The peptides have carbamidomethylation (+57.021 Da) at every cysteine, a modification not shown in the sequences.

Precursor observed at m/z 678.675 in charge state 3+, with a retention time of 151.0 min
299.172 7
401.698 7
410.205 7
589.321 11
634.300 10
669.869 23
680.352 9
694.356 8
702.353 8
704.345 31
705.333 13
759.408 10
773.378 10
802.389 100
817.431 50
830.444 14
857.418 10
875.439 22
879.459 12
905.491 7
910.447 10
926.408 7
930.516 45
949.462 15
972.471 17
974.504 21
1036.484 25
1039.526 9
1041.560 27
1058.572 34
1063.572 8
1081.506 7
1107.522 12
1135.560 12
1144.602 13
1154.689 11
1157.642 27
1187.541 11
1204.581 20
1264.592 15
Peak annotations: 634.300 -> y5, 705.333 -> y6, 802.389 -> y7, 401.698 -> y7^2, 949.462 -> y8, 1036.484 -> y9, 1107.522 -> y10, 1204.581 -> y11, 759.408 -> b7, 830.444 -> b8, 1187.541 -> y11-NH3
Best hit: LVQEFAAAPASFPACVAER, very likely
Mods: only the fixed ones
Molecular formula: C91H140N24O27S
Calculated mass: 2033.0040 Da
Backbone bonds with an ion: 8 of 18
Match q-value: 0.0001
Protein: Importin-beta N-terminal domain-containing protein (BN1205_063990, V4ZJA7)
Residues the ladder does not order: L1-A7, C15-R19

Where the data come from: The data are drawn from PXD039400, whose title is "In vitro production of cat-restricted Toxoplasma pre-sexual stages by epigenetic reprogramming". Species in the dataset: Homo sapiens and Toxoplasma gondii RH. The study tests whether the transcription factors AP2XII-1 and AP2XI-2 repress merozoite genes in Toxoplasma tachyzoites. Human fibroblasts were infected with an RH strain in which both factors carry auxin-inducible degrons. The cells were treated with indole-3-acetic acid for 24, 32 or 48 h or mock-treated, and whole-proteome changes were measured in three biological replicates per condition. Sample conditions: strain: RH AP2XII-1 mAID / AP2XI-2 mAID; material: infected human foreskin fibroblast cells; genotype: AP2XII-1 and AP2XI-2 conditional double knockdown (auxin-inducible degron); treatment: indole-3-acetic acid (AP2 depletion); time: 48 h; medium: DMEM with 10% fetal bovine serum. Digestion of the proteins employed trypsin. Measurements were performed with Q Exactive HF as the instrument.